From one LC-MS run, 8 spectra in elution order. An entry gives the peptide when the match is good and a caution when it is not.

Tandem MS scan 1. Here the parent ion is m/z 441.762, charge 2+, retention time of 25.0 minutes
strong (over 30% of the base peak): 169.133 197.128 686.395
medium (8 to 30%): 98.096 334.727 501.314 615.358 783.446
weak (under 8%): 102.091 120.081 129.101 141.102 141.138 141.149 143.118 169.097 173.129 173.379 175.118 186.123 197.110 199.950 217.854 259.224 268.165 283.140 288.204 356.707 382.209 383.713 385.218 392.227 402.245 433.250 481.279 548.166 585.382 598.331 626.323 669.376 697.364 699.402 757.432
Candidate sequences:
  GQPVVAGVR [possible, 55%]
Marked peaks: y1 at 175.118, y4 at 402.245, y5 at 501.314, b3 at 283.140, b4 at 382.209, b5 at 481.279, y4-NH3 at 385.218, precursor-NH3²⁺ at 433.250

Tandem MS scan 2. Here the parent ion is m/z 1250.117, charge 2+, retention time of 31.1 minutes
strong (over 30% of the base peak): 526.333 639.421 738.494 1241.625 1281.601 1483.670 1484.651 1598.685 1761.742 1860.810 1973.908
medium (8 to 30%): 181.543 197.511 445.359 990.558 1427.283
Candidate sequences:
  IKNVAIVYDSN(+0.98)DFDQSQAETLK [likely, 80%]
Marked peaks: y11 at 1281.601, y13 at 1483.670, y14 at 1598.685, y15 at 1761.742, y16 at 1860.810, y17 at 1973.908, b5 at 526.333, b6 at 639.421, b7 at 738.494, precursor-NH3²⁺ at 1241.625

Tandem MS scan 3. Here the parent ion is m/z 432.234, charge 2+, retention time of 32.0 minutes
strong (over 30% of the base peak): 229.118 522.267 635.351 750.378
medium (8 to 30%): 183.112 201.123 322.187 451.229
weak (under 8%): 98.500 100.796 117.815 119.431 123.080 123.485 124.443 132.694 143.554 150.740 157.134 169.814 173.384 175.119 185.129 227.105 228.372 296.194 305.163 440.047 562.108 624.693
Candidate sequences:
  LDLAQ(+0.98)FR [confident, 99%]
Matched intensity: 86%
Marked peaks: y1 at 175.119, y2 at 322.187, y3 at 451.229, y4 at 522.267, y5 at 635.351, y6 at 750.378, b2 at 229.118, y2-NH3 at 305.163, a2 at 201.123, internal LA-CO at 157.134, internal LA at 185.129

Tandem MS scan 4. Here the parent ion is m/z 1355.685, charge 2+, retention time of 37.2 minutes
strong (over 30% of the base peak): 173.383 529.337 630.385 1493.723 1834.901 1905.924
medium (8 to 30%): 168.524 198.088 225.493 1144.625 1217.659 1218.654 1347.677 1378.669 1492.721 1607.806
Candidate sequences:
  VISLQTYANNIDSM(+15.99)ASN(+0.98)QITPTAIK [possible, 50%]
  VISLQTYANNIDSM(+15.99)ASNQ(+0.98)ITPTAIK [unlikely, 35%]
Marked peaks for the first candidate: y5 at 529.337, y6 at 630.385, y11 at 1144.625, y14 at 1493.723, y17 at 1834.901, y18 at 1905.924, b11 at 1217.659, b11 isotope at 1218.654

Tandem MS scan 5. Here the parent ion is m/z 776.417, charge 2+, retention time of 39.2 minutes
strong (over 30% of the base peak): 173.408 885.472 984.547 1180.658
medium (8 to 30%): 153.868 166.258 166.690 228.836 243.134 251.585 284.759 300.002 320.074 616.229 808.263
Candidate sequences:
  IEEPVVPEELERL [probable, 90%]
Matched intensity: 59%
Marked peaks: y7 at 885.472, y8 at 984.547, y10 at 1180.658, b2 at 243.134

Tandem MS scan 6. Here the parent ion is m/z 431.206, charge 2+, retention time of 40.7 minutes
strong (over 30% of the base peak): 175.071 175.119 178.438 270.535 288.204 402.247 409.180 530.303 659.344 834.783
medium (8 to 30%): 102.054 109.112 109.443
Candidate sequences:
  DSEQNIR [confident, 99%]
Matched intensity: 68%
Marked peaks: y1 at 175.119, y2 at 288.204, y3 at 402.247, y4 at 530.303, y5 at 659.344, a2 at 175.071, E immonium at 102.054

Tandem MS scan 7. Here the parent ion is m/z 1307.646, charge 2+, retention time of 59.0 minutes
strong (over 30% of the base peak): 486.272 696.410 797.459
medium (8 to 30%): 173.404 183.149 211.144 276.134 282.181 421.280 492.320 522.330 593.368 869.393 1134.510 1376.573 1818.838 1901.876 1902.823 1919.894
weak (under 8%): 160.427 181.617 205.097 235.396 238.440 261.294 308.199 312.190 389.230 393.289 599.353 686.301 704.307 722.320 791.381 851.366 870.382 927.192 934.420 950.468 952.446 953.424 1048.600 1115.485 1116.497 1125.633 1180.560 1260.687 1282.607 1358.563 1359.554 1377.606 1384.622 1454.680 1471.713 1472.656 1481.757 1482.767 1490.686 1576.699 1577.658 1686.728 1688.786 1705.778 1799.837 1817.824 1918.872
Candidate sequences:
  SYSPTWFTYNELSQITPLPIAW [confident, 99%]
Matched intensity: 67%
Marked peaks: y1 at 205.097, y2 at 276.134, y4 at 486.272, y5 at 599.353, y6 at 696.410, y7 at 797.459, y10 at 1125.633, b6 at 722.320, b7 at 869.393, b11 at 1376.573, b13 at 1576.699, b15 at 1817.824, b16 at 1918.872, b6-H2O at 704.307, b7-H2O at 851.366, b9-H2O at 1115.485, b11-H2O at 1358.563, b11-NH3 at 1359.554, b12-NH3 at 1472.656, b14-H2O at 1686.728, b15-H2O at 1799.837, b16-NH3 at 1901.876, internal PL-CO at 183.149, internal PL at 211.144, internal PIA at 282.181, internal PLP at 308.199, internal ITP at 312.190, internal PLPI at 421.280, internal PLPIA at 492.320, b9-H2O isotope at 1116.497

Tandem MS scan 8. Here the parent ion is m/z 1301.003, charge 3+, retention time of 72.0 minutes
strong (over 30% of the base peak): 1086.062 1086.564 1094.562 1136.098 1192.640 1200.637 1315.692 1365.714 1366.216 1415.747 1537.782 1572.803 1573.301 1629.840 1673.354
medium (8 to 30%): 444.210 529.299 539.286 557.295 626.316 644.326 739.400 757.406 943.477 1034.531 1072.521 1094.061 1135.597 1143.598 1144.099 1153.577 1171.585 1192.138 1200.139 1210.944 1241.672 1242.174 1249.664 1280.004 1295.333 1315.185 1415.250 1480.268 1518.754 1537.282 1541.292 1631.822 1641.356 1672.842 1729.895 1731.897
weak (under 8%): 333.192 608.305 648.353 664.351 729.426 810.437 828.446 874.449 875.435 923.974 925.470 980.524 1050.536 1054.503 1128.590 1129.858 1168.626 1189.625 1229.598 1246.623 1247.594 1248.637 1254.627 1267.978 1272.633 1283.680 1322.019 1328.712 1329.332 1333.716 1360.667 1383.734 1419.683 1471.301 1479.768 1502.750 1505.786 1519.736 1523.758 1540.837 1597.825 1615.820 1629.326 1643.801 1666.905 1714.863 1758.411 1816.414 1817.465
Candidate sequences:
  TGIN(+0.98)GLSIADEVTM(+15.99)VIVPDLVTAATRPDGTIDLAMWK [possible, 45%]
  TGIN(+0.98)GLSIADEVTMVIVPDLVTAATRPDGTIDLAM(+15.99)WK [unlikely, 35%]
Marked peaks for the first candidate: y2 at 333.192, y5 at 648.353, y9 at 1034.531, y11 at 1246.623, y20²⁺ at 1086.062, y21²⁺ at 1135.597, y22²⁺ at 1192.138, y23²⁺ at 1241.672, y24²⁺ at 1315.185, y25²⁺ at 1365.714, y26²⁺ at 1415.250, y27²⁺ at 1479.768, y28²⁺ at 1537.282, y29²⁺ at 1572.803, y30²⁺ at 1629.326, y31²⁺ at 1672.842, b5 at 444.210, b6 at 557.295, b7 at 644.326, b8 at 757.406, b9 at 828.446, b10 at 943.477, b11 at 1072.521, b12 at 1171.585, b13 at 1272.633, b14 at 1419.683, b16 at 1631.822, y11-NH3 at 1229.598, y25-CH4SO²⁺ at 1333.716, b6-H2O at 539.286, b7-H2O at 626.316, b8-H2O at 739.400, b9-H2O at 810.437, b10-H2O at 925.470, b11-H2O at 1054.503, b12-H2O at 1153.577, b13-H2O at 1254.627, a6 at 529.299, precursor-NH3³⁺ at 1295.333, y20²⁺ isotope at 1086.564, y21²⁺ isotope at 1136.098, y22²⁺ isotope at 1192.640, y23²⁺ isotope at 1242.174, y24²⁺ isotope at 1315.692, y25²⁺ isotope at 1366.216, y27²⁺ isotope at 1480.268, y28²⁺ isotope at 1537.782, y29²⁺ isotope at 1573.301

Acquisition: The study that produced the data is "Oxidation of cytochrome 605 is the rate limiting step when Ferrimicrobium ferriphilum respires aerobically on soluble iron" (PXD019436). The sample was obtained from Ferrimicrobium acidiphilum DSM 19497. The sample: strain: DSM 19497; material: cells. Digestion: trypsin. Run on Orbitrap Fusion, fragmented with HCD.